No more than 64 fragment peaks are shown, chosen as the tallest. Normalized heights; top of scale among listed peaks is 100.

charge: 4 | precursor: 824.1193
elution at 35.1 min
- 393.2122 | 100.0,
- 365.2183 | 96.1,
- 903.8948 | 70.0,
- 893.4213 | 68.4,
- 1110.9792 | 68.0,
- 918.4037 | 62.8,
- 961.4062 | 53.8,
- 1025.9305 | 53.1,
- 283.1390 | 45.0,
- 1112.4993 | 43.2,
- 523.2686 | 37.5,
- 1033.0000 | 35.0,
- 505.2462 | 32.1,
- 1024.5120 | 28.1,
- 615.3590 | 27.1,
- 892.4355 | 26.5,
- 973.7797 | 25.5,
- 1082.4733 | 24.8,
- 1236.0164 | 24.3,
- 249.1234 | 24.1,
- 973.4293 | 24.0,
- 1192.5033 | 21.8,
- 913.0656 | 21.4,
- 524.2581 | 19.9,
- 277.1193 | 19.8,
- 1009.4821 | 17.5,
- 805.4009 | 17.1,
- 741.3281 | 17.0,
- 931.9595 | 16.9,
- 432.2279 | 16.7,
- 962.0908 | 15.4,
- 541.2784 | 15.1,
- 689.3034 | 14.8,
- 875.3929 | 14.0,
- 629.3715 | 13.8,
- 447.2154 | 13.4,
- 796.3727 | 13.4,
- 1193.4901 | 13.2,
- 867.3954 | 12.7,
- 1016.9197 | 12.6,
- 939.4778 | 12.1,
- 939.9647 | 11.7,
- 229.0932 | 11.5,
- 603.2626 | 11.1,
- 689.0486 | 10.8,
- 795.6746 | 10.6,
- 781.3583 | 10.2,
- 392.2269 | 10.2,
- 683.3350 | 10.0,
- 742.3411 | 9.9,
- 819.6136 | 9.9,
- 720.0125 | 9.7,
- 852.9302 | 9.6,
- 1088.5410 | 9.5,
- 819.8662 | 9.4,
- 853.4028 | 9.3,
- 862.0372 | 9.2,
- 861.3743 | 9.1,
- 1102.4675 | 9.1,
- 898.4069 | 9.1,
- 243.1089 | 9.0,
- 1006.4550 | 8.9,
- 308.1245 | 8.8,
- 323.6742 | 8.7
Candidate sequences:
- QPAIMPGQSYGLEDGSC(+57.02)SYKDFSESRNNR, probability 90%
Monoisotopic mass: 3292.4513 Da | Precursor error: -1.0 ppm | Intensity explained: 60% | Cleavages seen: 12 of 28 | Taxon: Homo sapiens | Order taken from the database: Q1-I4, P6-Q8, S16-D21, F22-E24, S25-R29
Peak annotations:
- 393.2122 | 100.0 "b4-NH3",
- 365.2183 | 96.1 "?",
- 903.8948 | 70.0 "y15^2",
- 893.4213 | 68.4 "b9-NH3",
- 1110.9792 | 68.0 "y19^2",
- 918.4037 | 62.8 "y24^3",
- 961.4062 | 53.8 "y16^2",
- 1025.9305 | 53.1 "y17^2",
- 283.1390 | 45.0 "internal PGQ",
- 1112.4993 | 43.2 "b11-H2O",
- 523.2686 | 37.5 "b5-H2O",
- 1033.0000 | 35.0 "?",
- 505.2462 | 32.1 "y8^2",
- 1024.5120 | 28.1 "?",
- 615.3590 | 27.1 "?",
- 892.4355 | 26.5 "b9-H2O",
- 973.7797 | 25.5 "?",
- 1082.4733 | 24.8 "y18^2",
- 1236.0164 | 24.3 "y21^2",
- 249.1234 | 24.1 "?",
- 973.4293 | 24.0 "?",
- 1192.5033 | 21.8 "y20^2",
- 913.0656 | 21.4 "?",
- 524.2581 | 19.9 "b5-NH3",
- 277.1193 | 19.8 "?",
- 1009.4821 | 17.5 "y8",
- 805.4009 | 17.1 "b8-H2O",
- 741.3281 | 17.0 "?",
- 931.9595 | 16.9 "?",
- 432.2279 | 16.7 "?",
- 962.0908 | 15.4 "y25^3",
- 541.2784 | 15.1 "b5",
- 689.3034 | 14.8 "?",
- 875.3929 | 14.0 "y14^2",
- 629.3715 | 13.8 "?",
- 447.2154 | 13.4 "?",
- 796.3727 | 13.4 "?",
- 1193.4901 | 13.2 "?",
- 867.3954 | 12.7 "?",
- 1016.9197 | 12.6 "y17-H2O^2",
- 939.4778 | 12.1 "?",
- 939.9647 | 11.7 "?",
- 229.0932 | 11.5 "internal NN",
- 603.2626 | 11.1 "?",
- 689.0486 | 10.8 "?",
- 795.6746 | 10.6 "?",
- 781.3583 | 10.2 "?",
- 392.2269 | 10.2 "b4-H2O",
- 683.3350 | 10.0 "?",
- 742.3411 | 9.9 "?",
- 819.6136 | 9.9 "prec-H2O^4",
- 720.0125 | 9.7 "?",
- 852.9302 | 9.6 "?",
- 1088.5410 | 9.5 "?",
- 819.8662 | 9.4 "prec-NH3^4",
- 853.4028 | 9.3 "?",
- 862.0372 | 9.2 "?",
- 861.3743 | 9.1 "?",
- 1102.4675 | 9.1 "y19-NH3^2",
- 898.4069 | 9.1 "?",
- 243.1089 | 9.0 "?",
- 1006.4550 | 8.9 "?",
- 308.1245 | 8.8 "internal SYG",
- 323.6742 | 8.7 "y5^2"

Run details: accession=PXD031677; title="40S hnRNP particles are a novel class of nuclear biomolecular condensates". Sample organism: Homo sapiens. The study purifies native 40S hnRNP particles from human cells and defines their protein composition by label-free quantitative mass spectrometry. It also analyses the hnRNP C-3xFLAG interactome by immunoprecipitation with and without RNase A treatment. Proteolysis: trypsin.